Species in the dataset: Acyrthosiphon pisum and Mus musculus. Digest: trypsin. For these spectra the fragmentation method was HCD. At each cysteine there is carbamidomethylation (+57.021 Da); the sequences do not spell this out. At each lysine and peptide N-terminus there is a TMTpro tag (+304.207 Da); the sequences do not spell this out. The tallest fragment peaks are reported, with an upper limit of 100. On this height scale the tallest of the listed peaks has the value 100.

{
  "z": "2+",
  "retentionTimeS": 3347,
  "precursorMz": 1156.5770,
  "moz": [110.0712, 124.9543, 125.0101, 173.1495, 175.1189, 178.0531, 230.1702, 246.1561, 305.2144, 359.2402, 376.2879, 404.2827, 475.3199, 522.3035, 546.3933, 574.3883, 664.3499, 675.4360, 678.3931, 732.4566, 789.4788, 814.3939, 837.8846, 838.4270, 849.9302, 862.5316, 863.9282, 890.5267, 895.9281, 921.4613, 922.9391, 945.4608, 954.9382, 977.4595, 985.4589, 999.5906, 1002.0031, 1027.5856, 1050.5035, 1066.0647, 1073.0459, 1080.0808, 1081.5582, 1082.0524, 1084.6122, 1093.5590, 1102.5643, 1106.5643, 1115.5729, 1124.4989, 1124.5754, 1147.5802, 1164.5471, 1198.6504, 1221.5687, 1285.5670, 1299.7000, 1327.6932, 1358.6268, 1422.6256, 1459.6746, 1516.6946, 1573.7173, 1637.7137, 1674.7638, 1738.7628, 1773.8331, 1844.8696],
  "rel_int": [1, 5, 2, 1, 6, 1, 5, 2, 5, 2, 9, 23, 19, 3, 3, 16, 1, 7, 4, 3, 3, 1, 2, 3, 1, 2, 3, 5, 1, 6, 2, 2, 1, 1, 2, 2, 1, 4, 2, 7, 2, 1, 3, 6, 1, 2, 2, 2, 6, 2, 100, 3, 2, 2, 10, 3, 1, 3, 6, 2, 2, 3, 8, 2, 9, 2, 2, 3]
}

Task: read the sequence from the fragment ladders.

The precursor, m/z 1156.5770 with charge state 2+, has neutral mass 2311.139 Da.

y series, read from the C-terminus, starting from water plus a proton (19.018):
y1 175.1189: +156.1011 = R
y2 246.1561: +71.0372 = A
y3 359.2402: +113.0841 = L/I
y4 522.3035: +163.0633 = Y
y? 678.3931: +156.0896 = a gap that could be R, or G + V
y? 838.4270: +160.0339 = C(+57.02)
y? 985.4589: +147.0319 = M(+15.99)
y? 1285.5670: +300.1081 = a gap that could be H + Y, or N + W
y? 1422.6256: +137.0586 = H
y? 1637.7137: +215.0881 = a gap that could be N + T, or Q + S
y? 1738.7628: +101.0491 = T
The whole peptide (MH+) lies 573.38 above the last y ion, matching a gap that could be L/I + R, after taking off the terminal +304.21

b ions in order from the N-terminus, measured from a proton (1.007):
b1 404.2827: +403.2754 = V with the terminal +304.21
b2 475.3199: +71.0372 = A
b3 574.3883: +99.0684 = V
b4 675.4360: +101.0477 = T
b5 732.4566: +57.0206 = G
b6 789.4788: +57.0222 = G
b7 890.5267: +101.0479 = T
b8 1027.5856: +137.0589 = H
b9 1084.6122: +57.0266 = G
b10 1198.6504: +114.0382 = N
b11 1327.6932: +129.0428 = E

So far the sequence reads VAVTGGTHGNEM(ox)C{156.0896}YLAR, with masses in place of the unread parts. Leu and Ile weigh the same, so both are written L.

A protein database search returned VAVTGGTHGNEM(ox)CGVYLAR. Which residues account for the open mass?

156.0896: GV, 156.090 by calculation
The peptide's calculated mass is 2311.137 Da.

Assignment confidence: 0.99
Fragment ions:
175.12	y1 +R
246.16	y2 +A
359.24	y3 +L
522.30	y4 +Y
678.39	y6 +GV
838.43	y7 +C
985.46	y8 +M(ox)
1285.57	y11 +GNE
1422.63	y12 +H
1637.71	y15 +GGT
1738.76	y16 +T
954.94	y18++ +AV
404.28	b1 +V
475.32	b2 +A
574.39	b3 +V
675.44	b4 +T
732.46	b5 +G
789.48	b6 +G
890.53	b7 +T
1027.59	b8 +H
1084.61	b9 +G
1198.65	b10 +N
1327.69	b11 +E
664.35	b11++
895.93	b15++
977.46	b16++ +Y
921.46	y8-CH4SO
1050.50	y9-CH4SO
1164.55	y10-CH4SO
1221.57	y11-CH4SO
1358.63	y12-CH4SO
1459.67	y13-CH4SO
1516.69	y14-CH4SO
1573.72	y15-CH4SO
1844.87	y18-CH4SO
922.94	y18-CH4SO++
1674.76	b14-NH3
837.88	b14-NH3++
1773.83	b15-NH3
376.29	a1
546.39	a3
862.53	a7
999.59	a8
1299.70	a11
1124.58	parent-CH4SO++
1147.58	parent-H2O++
110.07	immonium H
305.21	whole tag